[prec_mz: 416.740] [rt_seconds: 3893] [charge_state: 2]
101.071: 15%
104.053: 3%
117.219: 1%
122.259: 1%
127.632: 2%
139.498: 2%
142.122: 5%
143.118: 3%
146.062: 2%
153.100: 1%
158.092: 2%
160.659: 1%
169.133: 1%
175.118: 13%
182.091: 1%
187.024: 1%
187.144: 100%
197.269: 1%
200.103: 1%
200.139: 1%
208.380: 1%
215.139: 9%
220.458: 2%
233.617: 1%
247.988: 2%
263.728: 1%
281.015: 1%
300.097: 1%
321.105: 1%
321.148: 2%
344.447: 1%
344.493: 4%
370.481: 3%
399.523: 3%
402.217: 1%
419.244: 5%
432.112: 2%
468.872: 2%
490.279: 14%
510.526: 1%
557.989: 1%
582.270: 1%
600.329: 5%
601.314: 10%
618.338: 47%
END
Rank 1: TIQAMLR, probable, 95%
Mods: none
Formula: C35H65N11O10S
Calculated monoisotopic mass: 831.4637 Da
Explained intensity: 78%
Bond coverage: 4 of 6
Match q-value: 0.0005
Neutral mass: 831.465 Da
Order not fixed by the main ion series: T1-I2, M5-L6
Assigned peaks: y1 175.118, y3 419.244, y4 490.279, y5 618.338, b2 215.139, y1-NH3 158.092, y3-NH3 402.217, y5-NH3 601.314, a2 187.144, int. QA 200.103, imm(Q) 101.071, imm(M) 104.053

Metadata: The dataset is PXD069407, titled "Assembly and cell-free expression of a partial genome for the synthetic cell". A multicistronic plasmid carrying several genes relevant to a synthetic cell, forming a partial minimal genome, was expressed in the recombinant PURE cell-free system. Experimental condition: material: cell-free expression reaction (PURE system); time: 16 h at 37 °C; extract: tryptic digest. Proteolysis was carried out with trypsin. Instrument of acquisition: Q Exactive.